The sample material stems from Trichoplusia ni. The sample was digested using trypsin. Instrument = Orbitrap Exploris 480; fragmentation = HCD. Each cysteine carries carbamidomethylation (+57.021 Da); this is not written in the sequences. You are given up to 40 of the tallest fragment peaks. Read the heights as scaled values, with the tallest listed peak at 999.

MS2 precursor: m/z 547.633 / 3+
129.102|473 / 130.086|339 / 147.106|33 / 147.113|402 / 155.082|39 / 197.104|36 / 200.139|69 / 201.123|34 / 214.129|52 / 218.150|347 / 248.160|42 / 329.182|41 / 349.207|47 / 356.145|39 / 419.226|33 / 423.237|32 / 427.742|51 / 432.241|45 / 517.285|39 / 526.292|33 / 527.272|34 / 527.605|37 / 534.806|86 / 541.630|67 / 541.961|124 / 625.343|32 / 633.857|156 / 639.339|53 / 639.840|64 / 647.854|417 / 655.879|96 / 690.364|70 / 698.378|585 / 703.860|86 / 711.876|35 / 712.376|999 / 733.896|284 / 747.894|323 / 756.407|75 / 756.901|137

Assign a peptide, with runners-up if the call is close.
  GRFTVHRITPEEAK, 99%

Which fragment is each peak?
y1 at 147.113; y2 at 218.150; b2 at 214.129; b6 at 698.378; b7++ at 427.742; b9++ at 534.806; b11++ at 647.854; b12++ at 712.376; b13++ at 747.894; y1-H2O at 129.102; y1-NH3 at 130.086; y2-H2O at 200.139; y2-NH3 at 201.123; y3-H2O at 329.182; b2-NH3 at 197.104; b7-NH3++ at 419.226; b9-NH3++ at 526.292; b11-NH3++ at 639.339; b12-NH3++ at 703.860; precursor-H2O+++ at 541.630; precursor-NH3+++ at 541.961; PEE internal at 356.145; b11-NH3++ isotope at 639.840